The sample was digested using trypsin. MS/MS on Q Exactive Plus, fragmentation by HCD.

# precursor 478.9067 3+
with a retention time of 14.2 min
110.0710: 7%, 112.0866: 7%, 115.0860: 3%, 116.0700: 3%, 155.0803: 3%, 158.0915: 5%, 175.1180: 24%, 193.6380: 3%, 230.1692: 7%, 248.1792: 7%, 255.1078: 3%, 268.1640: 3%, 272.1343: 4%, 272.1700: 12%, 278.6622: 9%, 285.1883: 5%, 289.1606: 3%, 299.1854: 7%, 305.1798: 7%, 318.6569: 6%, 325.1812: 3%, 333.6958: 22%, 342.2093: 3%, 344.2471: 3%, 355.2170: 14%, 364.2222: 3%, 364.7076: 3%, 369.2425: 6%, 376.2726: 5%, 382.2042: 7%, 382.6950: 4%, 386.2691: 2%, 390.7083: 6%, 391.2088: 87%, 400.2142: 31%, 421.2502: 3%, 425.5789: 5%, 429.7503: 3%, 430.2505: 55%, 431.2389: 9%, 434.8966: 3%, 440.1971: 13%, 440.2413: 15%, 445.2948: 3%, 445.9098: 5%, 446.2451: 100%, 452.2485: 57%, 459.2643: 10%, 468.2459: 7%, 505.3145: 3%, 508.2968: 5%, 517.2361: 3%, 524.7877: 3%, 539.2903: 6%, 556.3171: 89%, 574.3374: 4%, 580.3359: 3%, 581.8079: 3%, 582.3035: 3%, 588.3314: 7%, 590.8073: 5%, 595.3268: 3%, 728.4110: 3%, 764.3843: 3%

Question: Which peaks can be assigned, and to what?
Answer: 112.0866 [imm. R-NH3], 155.0803 [int(PG)], 158.0915 [y1-NH3], 175.1180 [y1], 193.6380 [b1^2+], 230.1692 [cleaved tag], 268.1640 [int(PGL)], 272.1343 [y2-NH3], 278.6622 [y5^2+], 289.1606 [y2], 299.1854 [b3^2+], 333.6958 [b4-H3PO4^2+], 382.2042 [int(PGLN)], 386.2691 [b1], 391.2088 [b5-H3PO4^2+], 440.1971 [b5^2+], 446.2451 [p-H3PO4^3+], 459.2643 [y4], 468.2459 [b7-H3PO4^2+], 517.2361 [b7^2+], 524.7877 [b8-H3PO4^2+], 539.2903 [y5-NH3], 556.3171 [y5], 580.3359 [b3-NH3], 581.8079 [b9-H3PO4^2+]

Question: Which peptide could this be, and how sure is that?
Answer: (tmt)-RPNS(ph)DPGLNR
Match probability: 0.99

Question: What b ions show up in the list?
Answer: b1, b3, b5 and b7.

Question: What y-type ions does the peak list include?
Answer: y1, y2, y4 and y5.

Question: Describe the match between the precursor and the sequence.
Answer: Theory gives m/z 478.9066; the error is then +0.2 ppm.